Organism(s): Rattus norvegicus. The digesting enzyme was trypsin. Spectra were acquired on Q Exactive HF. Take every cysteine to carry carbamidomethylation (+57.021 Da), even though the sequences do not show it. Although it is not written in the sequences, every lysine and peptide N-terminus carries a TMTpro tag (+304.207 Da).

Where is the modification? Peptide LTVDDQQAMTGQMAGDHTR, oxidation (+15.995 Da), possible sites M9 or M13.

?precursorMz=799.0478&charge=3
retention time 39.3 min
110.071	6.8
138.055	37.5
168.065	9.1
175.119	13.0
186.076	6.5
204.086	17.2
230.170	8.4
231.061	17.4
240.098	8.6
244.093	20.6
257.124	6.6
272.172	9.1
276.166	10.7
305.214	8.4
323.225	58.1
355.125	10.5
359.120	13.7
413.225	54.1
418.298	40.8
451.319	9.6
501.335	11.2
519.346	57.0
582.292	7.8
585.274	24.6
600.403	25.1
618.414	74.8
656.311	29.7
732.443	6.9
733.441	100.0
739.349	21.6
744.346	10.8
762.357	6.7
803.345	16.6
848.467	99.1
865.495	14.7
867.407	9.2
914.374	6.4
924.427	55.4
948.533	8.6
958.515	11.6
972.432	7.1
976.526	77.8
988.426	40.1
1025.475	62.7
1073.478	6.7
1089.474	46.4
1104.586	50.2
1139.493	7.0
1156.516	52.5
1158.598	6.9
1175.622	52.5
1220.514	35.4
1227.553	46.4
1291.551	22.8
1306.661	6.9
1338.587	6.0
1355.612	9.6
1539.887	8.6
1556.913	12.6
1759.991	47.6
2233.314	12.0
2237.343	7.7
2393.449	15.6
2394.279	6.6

The site that agrees with y7 at 803.345, y9 at 988.426 and y10 at 1089.474 is M13 and not M9. The modification is placed on M13, which gives LTVDDQQAMTGQM(+15.99)AGDHTR.

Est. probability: 0.99
Assigned peaks: y1 (175.119), y2 (276.166), y3 (413.225), y5 (585.274), y6 (656.311), y7 (803.345), y9 (988.426), y10 (1089.474), y11 (1220.514), y12 (1291.551), b1 (418.298), b2 (519.346), b3 (618.414), b4 (733.441), b5 (848.467), b6 (976.526), b7 (1104.586), b8 (1175.622), b9 (1306.661), y7-CH4SO (739.349), y8-CH4SO (867.407), y8-NH3 (914.374), y9-CH4SO (924.427), y10-CH4SO (1025.475), y11-CH4SO (1156.516), y12-CH4SO (1227.553), y13-CH4SO (1355.612), b2-H2O (501.335), b3-H2O (600.403), b6-H2O (958.515), b8-NH3 (1158.598), a6 (948.533), DD internal (231.061), DQ internal (244.093), QQ internal (257.124), DDQ internal (359.120), imm(H) (110.071), cleaved tag (305.214)